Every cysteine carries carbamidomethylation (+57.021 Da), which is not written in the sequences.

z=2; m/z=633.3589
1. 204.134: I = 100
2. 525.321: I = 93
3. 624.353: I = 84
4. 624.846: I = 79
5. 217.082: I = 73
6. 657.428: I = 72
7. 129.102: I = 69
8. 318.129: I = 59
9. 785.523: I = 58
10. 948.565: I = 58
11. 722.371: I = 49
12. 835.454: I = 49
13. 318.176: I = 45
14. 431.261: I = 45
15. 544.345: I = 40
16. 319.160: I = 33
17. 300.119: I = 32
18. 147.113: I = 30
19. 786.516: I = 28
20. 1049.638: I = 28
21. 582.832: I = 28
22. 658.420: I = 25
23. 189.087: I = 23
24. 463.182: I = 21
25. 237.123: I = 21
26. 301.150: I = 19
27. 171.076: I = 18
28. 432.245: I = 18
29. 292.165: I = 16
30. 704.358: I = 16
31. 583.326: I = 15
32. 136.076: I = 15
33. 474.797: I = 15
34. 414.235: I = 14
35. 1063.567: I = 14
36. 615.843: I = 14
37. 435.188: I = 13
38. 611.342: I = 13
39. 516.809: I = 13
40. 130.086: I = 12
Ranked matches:
1. TDTYKLILNGK (prob. 0.99)
Modified residues: none
Mass error: +0.4 ppm
Intensity explained: 82%
Cleavages seen: 10 of 10
Precursor neutral mass: 1264.703 Da
Stretches of unproven order: none
Explained peaks:
204.134	y(2)
525.321	y(9) 2+
624.353	parent-H2O 2+
624.846	parent-NH3 2+
217.082	b(2)
657.428	y(6)
129.102	y(1)-H2O
318.129	b(3)
785.523	y(7)
722.371	b(6)
835.454	b(7)
318.176	y(3)
431.261	y(4)
544.345	y(5)
300.119	b(3)-H2O
147.113	y(1)
1049.638	y(9)
582.832	y(10) 2+
189.087	a(2)
463.182	b(4)-H2O
301.150	y(3)-NH3
292.165	int. YK
704.358	b(6)-H2O
136.076	imm Y
474.797	y(8) 2+
414.235	y(4)-NH3
516.809	y(9)-NH3 2+
130.086	y(1)-NH3

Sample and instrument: Material from Homo sapiens was analysed. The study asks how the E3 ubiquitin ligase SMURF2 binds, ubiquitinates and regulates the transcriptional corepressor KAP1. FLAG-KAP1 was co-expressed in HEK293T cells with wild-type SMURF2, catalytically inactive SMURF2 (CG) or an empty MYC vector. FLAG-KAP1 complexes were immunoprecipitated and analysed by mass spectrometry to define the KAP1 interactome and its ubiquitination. Sample details: strain: HEK293T; material: cells; genotype: FLAG-KAP1 overexpression. Enzyme: trypsin. Note that the data were acquired on Q Exactive with HCD fragmentation.